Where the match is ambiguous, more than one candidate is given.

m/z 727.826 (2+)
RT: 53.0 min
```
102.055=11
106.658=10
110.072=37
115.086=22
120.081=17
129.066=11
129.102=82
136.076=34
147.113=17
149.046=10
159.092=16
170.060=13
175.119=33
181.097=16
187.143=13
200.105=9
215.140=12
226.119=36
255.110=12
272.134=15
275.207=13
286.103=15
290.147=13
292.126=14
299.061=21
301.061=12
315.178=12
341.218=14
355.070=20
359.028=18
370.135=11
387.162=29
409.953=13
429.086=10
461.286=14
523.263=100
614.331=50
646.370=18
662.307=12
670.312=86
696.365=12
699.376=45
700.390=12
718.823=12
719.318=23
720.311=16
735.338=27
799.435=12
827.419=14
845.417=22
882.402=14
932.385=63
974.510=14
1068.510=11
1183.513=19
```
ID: DRDWFPDQGYR
Match probability: 99%
Elemental formula: C65H87N19O20; Share of listed intensity explained: 43%; From protein: Protein PRRC2C (Prrc2c, Q3TLH4); Protein positions: 1149-1159; Protein's organism: Mus musculus
Peak identities: y4 523.263, y10++ 670.312, b7 932.385, immonium Y 136.076, y1 175.119, b3 387.162, y6 735.338, parent-NH3++ 719.318, y9 1183.513, immonium F 120.081, b5 720.311, immonium W 159.092, b2 272.134, y7 882.402, parent-H2O++ 718.823, b2-NH3 255.110, b3-NH3 370.135

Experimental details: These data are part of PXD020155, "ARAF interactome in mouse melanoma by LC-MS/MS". Biological source: Mus musculus. The proteins underwent trypsin digestion. Setup: Q Exactive HF-X, HCD.